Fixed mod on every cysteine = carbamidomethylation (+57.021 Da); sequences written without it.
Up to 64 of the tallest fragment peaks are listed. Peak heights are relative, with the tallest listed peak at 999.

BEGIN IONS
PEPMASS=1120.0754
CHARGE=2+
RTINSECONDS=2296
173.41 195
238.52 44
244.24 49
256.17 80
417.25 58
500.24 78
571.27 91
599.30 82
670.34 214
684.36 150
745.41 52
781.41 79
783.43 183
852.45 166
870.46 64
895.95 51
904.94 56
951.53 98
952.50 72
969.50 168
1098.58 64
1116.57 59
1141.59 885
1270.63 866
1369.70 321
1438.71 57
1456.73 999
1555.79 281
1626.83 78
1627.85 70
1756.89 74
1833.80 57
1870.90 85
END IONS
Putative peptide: AIAIDEAVSVEPAEVQAEIER
ID confidence: 90%
Modifications: none
Matched intensity: 75%
Bonds covered: 9 of 20
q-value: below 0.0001
Protein's organism: Ferrimicrobium acidiphilum
Fragment matches:
417.25,y3
1141.59,y10
1270.63,y11
1369.70,y12
1456.73,y13
1555.79,y14
1626.83,y15
1870.90,y17
256.17,b3
684.36,b7
783.43,b8
870.46,b9
1098.58,b11
1438.71,y13-H2O
852.45,b9-H2O
951.53,b10-H2O

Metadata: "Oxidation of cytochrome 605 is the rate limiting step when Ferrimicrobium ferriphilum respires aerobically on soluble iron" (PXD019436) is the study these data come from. Sample organism: Ferrimicrobium acidiphilum DSM 19497. The proteins underwent trypsin digestion. Fragmentation: HCD; instrument: Orbitrap Fusion.